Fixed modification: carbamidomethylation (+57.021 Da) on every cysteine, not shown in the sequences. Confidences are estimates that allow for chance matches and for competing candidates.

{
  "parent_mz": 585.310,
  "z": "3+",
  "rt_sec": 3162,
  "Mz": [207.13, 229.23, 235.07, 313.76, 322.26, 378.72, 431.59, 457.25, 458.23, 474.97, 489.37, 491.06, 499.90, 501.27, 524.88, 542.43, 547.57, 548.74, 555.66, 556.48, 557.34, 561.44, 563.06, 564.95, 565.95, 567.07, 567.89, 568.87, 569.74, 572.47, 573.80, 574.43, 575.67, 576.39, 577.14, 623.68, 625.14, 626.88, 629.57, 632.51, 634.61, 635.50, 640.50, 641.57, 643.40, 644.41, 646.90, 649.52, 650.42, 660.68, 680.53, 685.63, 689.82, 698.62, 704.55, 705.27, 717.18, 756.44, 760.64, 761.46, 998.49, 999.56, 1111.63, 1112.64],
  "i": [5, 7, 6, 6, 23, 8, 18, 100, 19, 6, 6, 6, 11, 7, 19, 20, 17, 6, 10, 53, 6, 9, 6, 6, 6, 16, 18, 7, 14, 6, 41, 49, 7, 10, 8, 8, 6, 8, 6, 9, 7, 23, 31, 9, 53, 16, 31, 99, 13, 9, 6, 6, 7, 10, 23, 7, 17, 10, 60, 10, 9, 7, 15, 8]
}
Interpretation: AYSPRFLYIWPNAR [90%]
Modified residues: none
Chemical formula: C85H120N22O19
Monoisotopic mass: 1752.9100 Da
Explained intensity: 52%
Backbone bonds with an ion: 5 of 13
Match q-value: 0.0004
Protein's organism: Homo sapiens
Peaks accounted for: 207.13 is a2, 235.07 is b2, 322.26 is b3, 378.72 is y6^2, 457.25 is y4, 458.23 is y4 M+1, 499.90 is b8^2, 547.57 is b9-H2O^2, 556.48 is b9^2, 640.50 is b10-H2O^2, 643.40 is y5, 644.41 is y5 M+1, 649.52 is b10^2, 717.18 is y11^2, 756.44 is y6, 760.64 is y12^2, 998.49 is b8, 999.56 is b8 M+1, 1111.63 is b9, 1112.64 is b9 M+1

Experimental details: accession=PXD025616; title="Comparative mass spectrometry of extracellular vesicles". Species listed for the study: Homo sapiens and Mus musculus. The study profiles proteins on extracellular vesicles from highly and poorly metastatic breast cancer cell lines, human and mouse, to find metastasis-related EV cargo such as integrins. It also pulls down integrin alpha-v (ITGAV) and associated proteins from human breast cancer cell lysates to find proteins that may shuttle integrins into EVs. Sample details: treatment: ITGAV immunoprecipitation; extract: anti-ITGAV pull-down with streptavidin magnetic beads. Protease: trypsin. Which instrument and fragmentation? Orbitrap Fusion Lumos and CID. The fragment scans are low resolution (about ±0.5 m/z).